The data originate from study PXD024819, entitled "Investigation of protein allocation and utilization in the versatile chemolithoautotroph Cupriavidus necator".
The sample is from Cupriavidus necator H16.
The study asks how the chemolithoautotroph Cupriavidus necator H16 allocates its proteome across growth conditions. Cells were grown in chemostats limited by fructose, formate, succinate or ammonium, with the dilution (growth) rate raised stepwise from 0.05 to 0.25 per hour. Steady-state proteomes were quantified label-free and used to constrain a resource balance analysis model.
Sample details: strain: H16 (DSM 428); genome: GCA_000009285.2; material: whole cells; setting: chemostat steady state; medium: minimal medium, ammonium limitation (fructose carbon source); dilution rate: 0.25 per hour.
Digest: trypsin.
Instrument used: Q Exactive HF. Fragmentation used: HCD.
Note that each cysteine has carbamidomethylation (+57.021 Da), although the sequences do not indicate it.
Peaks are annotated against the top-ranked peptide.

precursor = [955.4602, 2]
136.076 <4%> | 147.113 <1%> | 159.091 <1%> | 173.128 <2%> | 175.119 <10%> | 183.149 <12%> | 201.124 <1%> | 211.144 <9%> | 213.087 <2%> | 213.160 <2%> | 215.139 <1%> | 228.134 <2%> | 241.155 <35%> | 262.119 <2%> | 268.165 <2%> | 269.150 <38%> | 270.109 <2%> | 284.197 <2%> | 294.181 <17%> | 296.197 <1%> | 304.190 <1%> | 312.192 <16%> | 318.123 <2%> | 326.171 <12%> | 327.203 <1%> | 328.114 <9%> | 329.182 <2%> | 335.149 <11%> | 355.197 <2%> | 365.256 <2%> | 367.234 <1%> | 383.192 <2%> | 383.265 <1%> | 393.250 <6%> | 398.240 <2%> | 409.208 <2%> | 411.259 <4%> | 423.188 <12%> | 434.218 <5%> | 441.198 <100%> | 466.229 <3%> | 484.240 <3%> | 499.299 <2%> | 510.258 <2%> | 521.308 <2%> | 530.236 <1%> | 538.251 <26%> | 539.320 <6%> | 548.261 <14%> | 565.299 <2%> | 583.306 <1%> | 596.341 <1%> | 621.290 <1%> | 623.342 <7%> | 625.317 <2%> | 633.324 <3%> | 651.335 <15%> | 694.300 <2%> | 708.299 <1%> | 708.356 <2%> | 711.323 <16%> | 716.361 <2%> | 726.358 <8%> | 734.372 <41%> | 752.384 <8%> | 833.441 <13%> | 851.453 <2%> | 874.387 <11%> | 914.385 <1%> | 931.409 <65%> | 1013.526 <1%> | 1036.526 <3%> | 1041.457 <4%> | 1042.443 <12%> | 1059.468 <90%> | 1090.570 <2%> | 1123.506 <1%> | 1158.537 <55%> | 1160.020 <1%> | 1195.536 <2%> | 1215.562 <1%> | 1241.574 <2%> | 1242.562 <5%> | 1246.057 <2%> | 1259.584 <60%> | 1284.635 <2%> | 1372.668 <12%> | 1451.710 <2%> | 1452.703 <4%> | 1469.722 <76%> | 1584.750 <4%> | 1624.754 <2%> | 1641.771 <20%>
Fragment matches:
  175.119 y1 +R
  335.149 y2 +C
  434.218 y3 +V
  548.261 y4 +N
  711.323 y5 +Y
  874.387 y6 +Y
  931.409 y7 +G
  1059.468 y8 +Q
  530.236 y8++
  1158.537 y9 +V
  1259.584 y10 +T
  1372.668 y11 +L
  1469.722 y12 +P
  1584.750 y13 +D
  1641.771 y14 +G
  269.150 b2 +(+26.02)-LE
  326.171 b3 +G
  441.198 b4 +D
  538.251 b5 +P
  651.335 b6 +L
  752.384 b7 +T
  851.453 b8 +V
  1036.526 b10 +QG
  318.123 y2-NH3
  694.300 y5-NH3
  914.385 y7-NH3
  1042.443 y8-NH3
  1241.574 y10-H2O
  1242.562 y10-NH3
  621.290 y10-H2O++
  1451.710 y12-H2O
  1452.703 y12-NH3
  726.358 y12-H2O++
  1624.754 y14-NH3
  423.188 b4-H2O
  633.324 b6-H2O
  734.372 b7-H2O
  833.441 b8-H2O
  241.155 a2
  510.258 a5
  623.342 a6
  173.128 int(TV-CO)
  183.149 int(PL-CO)
  201.124 int(TV)
  211.144 int(PL)
  213.087 int(DP)
  215.139 int(LT)
  228.134 int(VQ)
  270.109 int(GDP)
  294.181 int(PLT-H2O)
  312.192 int(PLT)
  329.182 int(TVQ)
  383.192 int(GDPL)
  411.259 int(PLTV)
  539.320 int(PLTVQ)
  596.341 int(PLTVQG)
  136.076 imm. Y
Sequence: (+26.02)-LEGDPLTVQGYYNVCR, probability 0.85
Modified residues: an acetaldehyde adduct on the N-terminus
Theoretical neutral mass: 1908.9040 Da
Precursor neutral mass: 1908.906 Da
Order not shown by the fragments: L1-E2